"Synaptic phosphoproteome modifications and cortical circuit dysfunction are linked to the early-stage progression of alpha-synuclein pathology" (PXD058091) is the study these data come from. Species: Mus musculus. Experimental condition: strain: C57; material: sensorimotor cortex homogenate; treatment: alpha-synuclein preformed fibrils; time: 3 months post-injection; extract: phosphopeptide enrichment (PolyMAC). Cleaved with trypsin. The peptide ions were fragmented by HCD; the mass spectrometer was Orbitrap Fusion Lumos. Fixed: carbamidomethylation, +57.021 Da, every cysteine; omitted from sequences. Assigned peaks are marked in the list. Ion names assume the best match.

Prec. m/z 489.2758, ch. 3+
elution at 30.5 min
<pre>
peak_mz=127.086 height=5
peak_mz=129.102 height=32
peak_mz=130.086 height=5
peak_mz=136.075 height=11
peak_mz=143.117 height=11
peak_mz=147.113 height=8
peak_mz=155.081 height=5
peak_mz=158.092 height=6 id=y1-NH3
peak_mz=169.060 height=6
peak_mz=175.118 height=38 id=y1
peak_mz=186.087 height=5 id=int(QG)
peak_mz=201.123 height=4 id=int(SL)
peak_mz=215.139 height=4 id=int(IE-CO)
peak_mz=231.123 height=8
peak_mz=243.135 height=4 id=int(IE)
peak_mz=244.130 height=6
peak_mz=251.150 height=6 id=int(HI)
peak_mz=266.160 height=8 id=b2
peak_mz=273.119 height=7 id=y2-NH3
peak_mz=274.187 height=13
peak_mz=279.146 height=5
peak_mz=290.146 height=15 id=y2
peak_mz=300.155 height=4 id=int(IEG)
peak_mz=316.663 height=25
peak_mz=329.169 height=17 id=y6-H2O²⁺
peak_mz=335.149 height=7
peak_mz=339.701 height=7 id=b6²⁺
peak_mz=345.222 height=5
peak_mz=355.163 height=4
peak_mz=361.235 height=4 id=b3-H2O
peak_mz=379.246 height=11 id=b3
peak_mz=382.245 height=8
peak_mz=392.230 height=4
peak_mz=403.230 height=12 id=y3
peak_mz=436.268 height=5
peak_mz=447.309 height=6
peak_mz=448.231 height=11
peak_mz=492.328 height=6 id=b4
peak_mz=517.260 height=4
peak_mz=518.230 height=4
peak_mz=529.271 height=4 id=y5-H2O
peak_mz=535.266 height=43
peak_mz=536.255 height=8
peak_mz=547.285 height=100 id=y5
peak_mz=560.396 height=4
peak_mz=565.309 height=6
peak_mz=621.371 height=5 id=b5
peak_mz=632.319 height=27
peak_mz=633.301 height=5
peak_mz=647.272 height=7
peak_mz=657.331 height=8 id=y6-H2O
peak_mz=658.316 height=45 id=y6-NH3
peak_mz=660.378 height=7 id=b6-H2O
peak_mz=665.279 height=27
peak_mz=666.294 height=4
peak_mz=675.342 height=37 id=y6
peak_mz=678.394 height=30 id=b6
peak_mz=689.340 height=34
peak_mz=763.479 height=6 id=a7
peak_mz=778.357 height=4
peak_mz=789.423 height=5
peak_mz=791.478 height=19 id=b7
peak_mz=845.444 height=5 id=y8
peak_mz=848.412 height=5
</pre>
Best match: KHIIEGLQGSLDR (confidence 0.99)
Molecular formula: C63H108N20O20
Error: +0.5 ppm
Explained intensity: 53%
Backbone bonds with an ion: 10 of 12
From protein: Potassium voltage-gated channel, shaker-related subfamily, beta member 3 (Kcnab3, Q8VD73)
Species: Mus musculus
Neutral mass: 1464.806 Da
Apparently also in the isolation window: KDYEEIGPSICR (3+, m/z 489.57): b2 244.130, y2 335.149, y3 448.231, y4 535.266, y5 632.319, b5 665.279, y6 689.340, b6 778.357